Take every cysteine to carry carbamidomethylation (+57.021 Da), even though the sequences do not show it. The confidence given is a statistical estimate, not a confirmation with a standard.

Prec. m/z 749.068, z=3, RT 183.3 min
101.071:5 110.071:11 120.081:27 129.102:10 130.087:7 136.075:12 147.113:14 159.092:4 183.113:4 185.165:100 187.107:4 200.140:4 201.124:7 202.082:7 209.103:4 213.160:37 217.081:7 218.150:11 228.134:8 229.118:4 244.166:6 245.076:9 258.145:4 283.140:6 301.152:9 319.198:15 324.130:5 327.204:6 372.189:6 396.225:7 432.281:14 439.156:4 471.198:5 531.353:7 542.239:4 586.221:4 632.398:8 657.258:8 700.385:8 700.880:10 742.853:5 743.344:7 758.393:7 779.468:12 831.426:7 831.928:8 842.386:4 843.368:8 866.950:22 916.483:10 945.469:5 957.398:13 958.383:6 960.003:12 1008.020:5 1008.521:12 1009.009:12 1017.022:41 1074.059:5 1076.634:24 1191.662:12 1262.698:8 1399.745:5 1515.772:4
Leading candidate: VINSVAFDHADPSIFTVLTAK - 0.99
Mods: none
Theoretical neutral mass: 2244.1790 Da
Protein match: Homogentisate 1,2-dioxygenase (HGD, Q93099)
Residues: 284-304
Species: Homo sapiens
Observed mass: 2244.182 Da
Residues the ladder does not order: V1-I2, F7-D8, P12-I14
Annotated peaks: 110.071 [imm. H]; 120.081 [imm. F]; 129.102 [y1-H2O]; 130.087 [y1-NH3]; 147.113 [y1]; 185.165 [a2]; 187.107 [internal SV]; 200.140 [y2-H2O]; 201.124 [y2-NH3]; 202.082 [internal NS]; 209.103 [internal HA]; 213.160 [b2]; 218.150 [y2]; 228.134 [internal IN]; 258.145 [internal SVA]; 283.140 [internal NSV-H2O]; 301.152 [internal NSV]; 319.198 [y3]; 324.130 [internal DHA]; 327.204 [b3]; 372.189 [internal NSVA]; 396.225 [b4-H2O]; 432.281 [y4]; 439.156 [internal DHAD]; 471.198 [internal AFDH]; 531.353 [y5]; 632.398 [y6]; 700.385 [y13^2]; 700.880 [y13^2 isotope]; 779.468 [y7]; 831.426 [y15^2]; 831.928 [y15^2 isotope]; 866.950 [y16^2]; 916.483 [y17^2]; 960.003 [y18^2]; 1008.020 [y19-H2O^2]; 1017.022 [y19^2]; 1076.634 [y10]; 1191.662 [y11]; 1262.698 [y12]

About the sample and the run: Species sampled: Homo sapiens. Recorded for this sample: method: Q Exactive, LC-MS/MS. Acquired with HCD fragmentation.